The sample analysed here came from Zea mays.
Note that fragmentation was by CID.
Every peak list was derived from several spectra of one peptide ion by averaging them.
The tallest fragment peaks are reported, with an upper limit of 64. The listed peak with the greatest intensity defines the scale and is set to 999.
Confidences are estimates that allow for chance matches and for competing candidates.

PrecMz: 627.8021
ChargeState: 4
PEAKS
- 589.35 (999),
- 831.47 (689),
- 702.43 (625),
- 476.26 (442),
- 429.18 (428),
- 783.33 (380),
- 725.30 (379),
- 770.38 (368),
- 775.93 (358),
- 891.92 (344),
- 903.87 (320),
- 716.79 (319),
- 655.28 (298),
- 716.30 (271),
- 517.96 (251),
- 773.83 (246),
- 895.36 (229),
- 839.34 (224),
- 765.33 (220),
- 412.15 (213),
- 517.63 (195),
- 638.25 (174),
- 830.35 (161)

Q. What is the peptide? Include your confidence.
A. QHYPEAGWVEHDPMEIIETVK (very high, 99%)

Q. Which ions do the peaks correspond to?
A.
* 412.15 = b3-NH3
* 429.18 = b3
* 476.26 = y4
* 589.35 = y5
* 638.25 = b5-NH3
* 655.28 = b5
* 702.43 = y6
* 716.30 = b12-H2O++
* 716.79 = b12-NH3++
* 725.30 = b12++
* 765.33 = b7-H2O
* 770.38 = y13++
* 773.83 = b13++
* 783.33 = b7
* 830.35 = b14-H2O++
* 831.47 = y7
* 839.34 = b14++
* 891.92 = y15++
* 895.36 = b15-NH3++
* 903.87 = b15++

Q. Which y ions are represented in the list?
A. y4, y5, y6, y7, y13 and y15.